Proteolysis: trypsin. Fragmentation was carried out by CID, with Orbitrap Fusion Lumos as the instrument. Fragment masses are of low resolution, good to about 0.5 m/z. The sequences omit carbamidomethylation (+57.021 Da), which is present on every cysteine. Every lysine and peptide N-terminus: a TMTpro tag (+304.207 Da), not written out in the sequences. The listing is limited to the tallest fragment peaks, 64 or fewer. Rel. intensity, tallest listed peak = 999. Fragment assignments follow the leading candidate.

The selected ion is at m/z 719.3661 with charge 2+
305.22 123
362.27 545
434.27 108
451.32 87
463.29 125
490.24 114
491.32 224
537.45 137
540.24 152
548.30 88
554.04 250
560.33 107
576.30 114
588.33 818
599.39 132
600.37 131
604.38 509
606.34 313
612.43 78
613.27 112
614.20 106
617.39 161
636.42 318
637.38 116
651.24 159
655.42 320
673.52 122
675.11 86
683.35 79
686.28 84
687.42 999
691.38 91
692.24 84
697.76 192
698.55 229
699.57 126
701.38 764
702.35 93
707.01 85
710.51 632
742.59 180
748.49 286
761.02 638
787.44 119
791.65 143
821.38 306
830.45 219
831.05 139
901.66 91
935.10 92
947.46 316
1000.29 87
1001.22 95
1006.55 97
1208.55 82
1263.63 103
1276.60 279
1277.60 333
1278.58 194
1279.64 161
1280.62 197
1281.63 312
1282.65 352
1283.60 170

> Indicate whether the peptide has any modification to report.
Negative.

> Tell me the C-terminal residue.
The residue is arginine (R).

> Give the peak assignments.
mz,ion
463.29,a1
491.32,b1
560.33,y4
599.39,y5-H2O
617.39,y5
651.24,b2
710.51,precursor-H2O++
787.44,y7
821.38,b4
947.46,y8
1006.55,b6
1263.63,b8

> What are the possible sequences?
WCAVGQQER [0.99]

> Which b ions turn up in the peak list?
b1, b2, b4, b6 and b8.